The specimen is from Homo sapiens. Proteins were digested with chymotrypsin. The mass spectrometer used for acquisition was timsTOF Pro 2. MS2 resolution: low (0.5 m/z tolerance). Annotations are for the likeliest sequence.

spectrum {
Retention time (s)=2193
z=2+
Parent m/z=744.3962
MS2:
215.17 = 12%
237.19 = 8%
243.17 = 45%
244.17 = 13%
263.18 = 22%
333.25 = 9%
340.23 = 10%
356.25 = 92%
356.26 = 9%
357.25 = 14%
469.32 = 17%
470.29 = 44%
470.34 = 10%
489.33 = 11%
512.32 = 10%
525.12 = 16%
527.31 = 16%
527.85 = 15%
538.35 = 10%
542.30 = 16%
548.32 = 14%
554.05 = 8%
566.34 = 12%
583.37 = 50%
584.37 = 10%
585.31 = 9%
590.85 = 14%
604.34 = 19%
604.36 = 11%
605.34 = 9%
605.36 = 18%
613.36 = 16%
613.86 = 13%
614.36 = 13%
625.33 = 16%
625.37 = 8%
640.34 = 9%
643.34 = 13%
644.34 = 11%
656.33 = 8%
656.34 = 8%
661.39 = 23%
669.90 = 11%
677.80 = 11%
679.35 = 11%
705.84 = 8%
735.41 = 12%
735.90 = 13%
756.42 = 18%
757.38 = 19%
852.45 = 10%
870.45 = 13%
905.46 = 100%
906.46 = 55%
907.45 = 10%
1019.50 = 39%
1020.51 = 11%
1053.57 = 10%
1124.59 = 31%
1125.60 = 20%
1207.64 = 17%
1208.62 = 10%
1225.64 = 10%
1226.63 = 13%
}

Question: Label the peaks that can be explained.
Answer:
y2 +LM 263.18
y8 905.46
y9 +N 1019.50
b2 +IE 243.17
b3 +I 356.25
b4 +L 469.32
b5 +N 583.37
b9 1053.57
b10 +A 1124.59
b11 +T 1225.64
y5-H2O 548.32
b11-H2O 1207.64
a2 215.17
b5-NH3 or y5 566.34
parent-H2O^2 735.41
b5 M+1 584.37
y8 M+1 906.46
y9 M+1 1020.51
b10 M+1 1125.60

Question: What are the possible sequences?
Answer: IEILNPNKMATLM - confident

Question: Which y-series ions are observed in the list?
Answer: y2, y8 and y9.

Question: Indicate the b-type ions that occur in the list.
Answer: b2, b3, b4, b5, b9, b10 and b11.